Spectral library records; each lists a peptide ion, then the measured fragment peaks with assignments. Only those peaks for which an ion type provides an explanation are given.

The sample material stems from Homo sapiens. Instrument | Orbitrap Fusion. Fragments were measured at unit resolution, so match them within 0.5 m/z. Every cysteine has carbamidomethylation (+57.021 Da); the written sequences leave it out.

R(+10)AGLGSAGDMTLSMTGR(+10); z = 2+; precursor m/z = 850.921
167.07 12 y1-H2O
185.11 23 y1
242.08 11 y2
325.17 9 y3-H2O
343.19 8 y3
474.23 6 y4
605.29 7 b7-H2O
777.36 10 b9-H2O
795.44 45 b9
796.37 18 b9 iso1
841.82 100 precursor-H2O²⁺
906.45 37 y8
907.41 16 y8 iso1
926.49 8 b10
1009.55 7 b11-H2O
1027.52 12 b11
1078.50 8 y10
1112.61 8 a12
1122.57 8 b12-H2O
1140.60 8 b12
1209.60 7 b13-H2O
1293.60 10 y13
1294.63 7 y13 iso1
1534.73 8 y16
Confidence: almost certain, 99%

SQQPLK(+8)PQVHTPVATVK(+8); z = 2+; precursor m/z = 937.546
216.11 34 b2
344.14 30 b3
355.23 13 y3
426.26 15 y4
622.39 45 y6
626.85 11 b11²⁺
723.40 18 y7
760.61 15 b14²⁺
766.19 44 y14²⁺
860.56 15 y8
928.74 22 precursor-H2O²⁺
959.44 14 y9
1184.58 100 y11
1185.60 50 y11 iso1
1252.56 14 b11
1253.61 14 b11 iso1
1320.67 12 y12
Confidence: almost certain, 99%

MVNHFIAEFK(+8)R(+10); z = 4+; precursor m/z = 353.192
167.16 13 y1-H2O
173.15 8 b3²⁺
185.19 100 y1
235.13 48 y3²⁺
261.16 7 y6³⁺
303.27 27 y2-H2O
321.25 59 y2
450.30 16 y3-H2O
468.32 65 y3
469.28 11 y3 iso1
579.34 17 y4-H2O
597.34 35 y4
598.28 8 y4 iso1
650.38 9 y5-H2O
668.36 65 y5
669.34 17 y5 iso1
781.46 27 y6
782.48 8 y6 iso1
928.51 22 y7
929.48 10 y7 iso1
Confidence: almost certain, 99%

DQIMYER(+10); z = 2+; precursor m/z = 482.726
136.11 26 imm(Y)
167.11 18 y1-H2O
185.17 82 y1
226.17 17 b2-H2O
227.07 34 b2-NH3
244.10 72 b2
314.21 19 y2
477.11 74 y3
608.31 100 y4
609.31 23 y4 iso1
721.41 80 y5
722.40 25 y5 iso1
832.41 12 y6-NH3
Confidence: almost certain, 99%

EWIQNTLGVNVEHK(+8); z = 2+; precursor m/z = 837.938
155.10 18 y1
159.08 19 imm(W)
274.15 27 y2-H2O
288.14 76 a2
292.15 52 y2
298.09 73 b2-H2O
316.13 100 b2
403.20 20 y3-H2O
411.22 21 b3-H2O
421.21 25 y3
429.17 15 b3
520.38 16 y4
634.32 41 y5
635.36 17 y5 iso1
654.31 14 b5-NH3
733.38 14 y6
772.39 17 b6 or y7-H2O
790.41 85 y7
791.37 38 y7 iso1
903.48 49 y8
904.47 24 y8 iso1
1004.53 40 y9
1005.55 29 y9 iso1
1118.52 83 y10
1119.55 45 y10 iso1
1228.59 17 y11-H2O
1229.57 49 y11-NH3
1230.55 36 y11-NH3 iso1
1246.59 35 y11
1247.63 20 y11 iso1
1359.66 24 y12
1360.73 20 y12 iso1
Confidence: almost certain, 99%